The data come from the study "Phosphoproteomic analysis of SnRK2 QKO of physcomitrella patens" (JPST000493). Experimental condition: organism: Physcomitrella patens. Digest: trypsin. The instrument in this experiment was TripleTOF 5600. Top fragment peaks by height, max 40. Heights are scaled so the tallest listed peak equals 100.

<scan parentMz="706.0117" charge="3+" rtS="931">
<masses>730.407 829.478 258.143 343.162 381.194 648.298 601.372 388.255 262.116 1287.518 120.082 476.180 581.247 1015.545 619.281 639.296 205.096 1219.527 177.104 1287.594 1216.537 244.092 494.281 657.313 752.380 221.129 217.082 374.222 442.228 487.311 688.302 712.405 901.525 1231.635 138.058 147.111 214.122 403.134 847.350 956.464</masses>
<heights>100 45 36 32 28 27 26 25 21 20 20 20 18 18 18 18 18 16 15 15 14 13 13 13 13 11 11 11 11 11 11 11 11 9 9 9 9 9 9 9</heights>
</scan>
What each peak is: 147.111 y_1+ | 388.255 y_3+ | 601.372 y_5+ | 730.407 y_6+ | 829.478 y_7+ | 1015.545 y_9+ | 1231.635 y_11+ | 956.464 y_17++ | 205.096 b_2+ | 262.116 b_3+ | 1216.537 b_11+ | 258.143 y_2-NH3+ | 712.405 y_6-H2O+ | 752.380 b_7-H2O+ | 177.104 a_2+ | 217.082 internal SE | 244.092 internal EN | 343.162 internal VEN | 442.228 internal VENV | 120.082 imm F
Candidates:
#1 GFGFITFDSEDAVENVIQK [99%]
Mass error: -1.3 ppm | Bond coverage: 10 of 18 | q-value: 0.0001 | Precursor neutral mass: 2115.013 Da | Order not fixed by the main ion series: G1-F2, F4-D8, S9-E10, N15-V16, I17-Q18